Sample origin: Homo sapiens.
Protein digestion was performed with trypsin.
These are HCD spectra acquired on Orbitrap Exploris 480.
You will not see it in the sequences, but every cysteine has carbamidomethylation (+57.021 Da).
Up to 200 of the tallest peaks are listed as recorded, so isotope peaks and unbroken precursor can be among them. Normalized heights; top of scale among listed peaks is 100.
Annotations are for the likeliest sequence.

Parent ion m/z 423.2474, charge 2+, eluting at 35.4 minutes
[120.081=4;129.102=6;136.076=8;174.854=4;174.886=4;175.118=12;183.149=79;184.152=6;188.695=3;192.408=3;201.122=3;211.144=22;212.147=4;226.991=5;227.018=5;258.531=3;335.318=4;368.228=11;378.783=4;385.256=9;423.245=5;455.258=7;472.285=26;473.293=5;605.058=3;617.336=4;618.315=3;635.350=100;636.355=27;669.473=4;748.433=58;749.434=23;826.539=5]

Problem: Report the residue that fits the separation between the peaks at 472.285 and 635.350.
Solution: The interval measures 163.065 and matches tyrosine (Y), residue mass 163.063.

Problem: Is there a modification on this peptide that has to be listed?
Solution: No modification to report.

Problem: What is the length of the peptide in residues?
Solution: Number of residues: 7.

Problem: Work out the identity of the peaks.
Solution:
mz,ion
136.076,Y immonium
175.118,y(1)
183.149,a(2)
184.152,a(2) M+1
211.144,b(2)
212.147,b(2) M+1
368.228,y(3)-NH3
385.256,y(3)
423.245,precursor^2
455.258,y(4)-NH3
472.285,y(4)
617.336,y(5)-H2O
635.350,y(5)
636.355,y(5) M+1
748.433,y(6)
749.434,y(6) M+1

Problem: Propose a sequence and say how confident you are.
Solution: PLYSPIR
Conf.: almost certain

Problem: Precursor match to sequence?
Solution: Calculated m/z: 423.2476; error: -0.5 ppm.